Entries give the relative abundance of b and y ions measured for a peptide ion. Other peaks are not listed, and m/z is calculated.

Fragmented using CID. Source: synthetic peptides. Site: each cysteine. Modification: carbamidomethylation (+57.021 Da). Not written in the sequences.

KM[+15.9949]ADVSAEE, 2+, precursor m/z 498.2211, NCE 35
148.060 19 y1
276.138 3 b2
277.103 18 y2
347.175 3 b3
348.140 8 y3
424.695 57 b8++
435.172 30 y4
462.202 12 b4
534.241 4 y5
561.270 41 b5
648.302 19 b6
649.268 9 y6
719.339 68 b7
720.305 22 y7
848.382 100 b8
867.340 7 y8

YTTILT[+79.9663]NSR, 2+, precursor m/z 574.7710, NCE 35
175.119 3 y1
262.151 8 y2
265.118 19 b2
335.650 1 y5++
366.166 5 b3
376.194 16 y3
392.192 1 y6++
442.716 30 y7++
479.250 10 b4
493.239 9 y8++
557.208 100 y4
592.334 6 b5
670.292 51 y5
783.376 20 y6
884.424 57 y7
887.391 2 b7
974.423 2 b8
985.471 3 y8

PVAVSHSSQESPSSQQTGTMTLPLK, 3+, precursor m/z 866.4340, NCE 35
268.166 1 b3
339.682 3 b7++
351.715 1 y6++
357.250 52 y3
367.234 2 b4
383.198 2 b8++
454.266 4 b5
470.334 20 y4
481.273 1 y9++
511.749 6 b10++
545.302 3 y10++
555.265 14 b11++
571.381 15 y5
591.325 5 b6
603.791 7 b12++
609.332 4 y11++
647.307 9 b13++
652.848 3 y12++
678.357 6 b7
690.823 9 b14++
696.364 3 y13++
702.422 21 y6
744.890 100 y14++
754.852 29 b15++
765.389 9 b8
788.406 40 y15++
803.470 20 y7
818.882 54 b16++
852.927 17 y16++
860.491 7 y8
893.448 11 b9
897.916 7 b18++
916.957 4 y17++
948.440 12 b19++
960.473 4 y18++
961.539 46 y9
1003.989 8 y19++
1013.960 17 b20++
1022.490 38 b10
1064.484 29 b21++
1072.518 12 y20++
1089.597 29 y10
1109.522 59 b11
1116.034 6 y21++
1121.026 77 b22++
1165.568 4 y22++
1169.553 5 b23++
1201.087 10 y23++
1206.575 2 b12
1217.656 14 y11
1226.095 10 b24++
1250.621 3 y24++
1293.607 8 b13
1304.688 8 y12
1380.639 4 b14
1391.720 5 y13
1488.773 6 y14
1508.698 3 b15
1575.805 2 y15

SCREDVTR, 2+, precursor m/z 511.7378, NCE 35
175.119 18 y1
248.070 4 b2
276.167 7 y2
375.235 78 y3
388.206 6 y6++
404.171 7 b3
424.682 4 b7++
468.222 8 y7++
490.262 37 y4
533.214 6 b4
619.305 17 y5
648.241 100 b5
747.309 19 b6
848.357 19 b7